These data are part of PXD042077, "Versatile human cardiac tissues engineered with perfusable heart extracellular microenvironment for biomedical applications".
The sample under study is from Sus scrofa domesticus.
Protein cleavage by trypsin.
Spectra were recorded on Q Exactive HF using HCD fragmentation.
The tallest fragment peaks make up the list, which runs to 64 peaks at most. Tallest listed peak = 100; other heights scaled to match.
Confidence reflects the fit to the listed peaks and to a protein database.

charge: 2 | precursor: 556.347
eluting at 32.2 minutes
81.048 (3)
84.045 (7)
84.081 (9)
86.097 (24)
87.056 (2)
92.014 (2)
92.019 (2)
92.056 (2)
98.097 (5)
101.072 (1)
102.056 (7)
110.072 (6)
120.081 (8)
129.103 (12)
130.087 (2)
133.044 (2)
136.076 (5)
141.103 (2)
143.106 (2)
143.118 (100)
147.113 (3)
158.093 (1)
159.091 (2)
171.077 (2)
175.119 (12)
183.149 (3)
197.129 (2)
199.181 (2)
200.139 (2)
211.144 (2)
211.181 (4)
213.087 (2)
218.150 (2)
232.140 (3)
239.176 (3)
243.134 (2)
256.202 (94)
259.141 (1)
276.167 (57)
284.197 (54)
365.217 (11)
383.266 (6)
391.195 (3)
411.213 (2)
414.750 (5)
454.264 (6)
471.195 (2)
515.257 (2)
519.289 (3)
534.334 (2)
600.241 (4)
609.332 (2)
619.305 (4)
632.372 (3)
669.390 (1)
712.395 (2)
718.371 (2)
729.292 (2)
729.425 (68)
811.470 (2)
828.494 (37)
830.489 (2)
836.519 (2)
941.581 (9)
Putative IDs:
#1 (cam)-IIVPLKDTR (0.80)
Measured neutral mass: 1110.679 Da
Peak assignments:
  143.118 a1
  256.202 a2
  729.425 y6
  276.167 y2
  284.197 b2
  828.494 y7
  86.097 Imm-L/I
  175.119 y1
  365.217 y6^2
  84.081 Imm-K-NH3
  941.581 y8
  454.264 internal PLKD
  383.266 b3
  414.750 y7^2
  183.149 internal PL-CO
  519.289 y4
  632.372 y5
  391.195 y3
  811.470 y7-NH3
  836.519 b7
  712.395 y6-NH3
  211.144 internal PL
  197.129 internal VP
  259.141 y2-NH3
  158.093 y1-NH3